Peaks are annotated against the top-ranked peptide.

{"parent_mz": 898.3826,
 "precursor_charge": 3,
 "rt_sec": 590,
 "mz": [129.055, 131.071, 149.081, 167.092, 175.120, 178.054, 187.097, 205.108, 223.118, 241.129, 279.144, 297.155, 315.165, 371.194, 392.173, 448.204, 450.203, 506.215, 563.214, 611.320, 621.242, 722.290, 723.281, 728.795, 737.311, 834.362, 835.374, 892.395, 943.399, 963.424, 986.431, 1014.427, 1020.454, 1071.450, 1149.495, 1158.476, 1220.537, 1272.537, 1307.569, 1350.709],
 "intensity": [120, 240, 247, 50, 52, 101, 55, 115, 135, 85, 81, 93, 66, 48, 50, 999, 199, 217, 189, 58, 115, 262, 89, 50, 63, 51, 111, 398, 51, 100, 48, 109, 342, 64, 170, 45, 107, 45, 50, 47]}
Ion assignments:
y1: 175.120
y3: 392.173
y4: 506.215
y5: 621.242
y6: 722.290
y7: 835.374
y8: 892.395
y9: 963.424
y10: 1020.454
y11: 1149.495
y12: 1220.537
y13: 1307.569
b8: 943.399
b9: 1014.427
b10: 1071.450
b11: 1158.476
b12: 1272.537
b14++: 737.311
b20++: 986.431
b14-NH3++: 728.795
Call: YRTC(cam)STSSAGSNNSAEGAGLTDNGC(cam)R
Probability: 99%
Modified residues: carbamidomethylation on C4 and carbamidomethylation on C25; Formula: C102H165N37O45S2; Error: +2.2 ppm; Intensity explained: 44%; Bond coverage: 17 of 25; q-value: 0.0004; From protein: Telomerase-binding protein EST1A (Smg6, P61406); Position in protein: 253-278; Stretches of unproven order: Y1-S8, G24-C25

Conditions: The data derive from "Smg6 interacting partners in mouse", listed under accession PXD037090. Species: Mus musculus. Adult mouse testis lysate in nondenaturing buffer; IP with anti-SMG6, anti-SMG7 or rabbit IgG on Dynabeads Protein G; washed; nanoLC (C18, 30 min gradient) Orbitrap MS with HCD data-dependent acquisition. Recorded for this sample: material: testis lysate; treatment: immunoprecipitation with anti-SMG6. enzyme=trypsin. Tandem mass spectra were obtained on LTQ Orbitrap Elite by means of HCD fragmentation.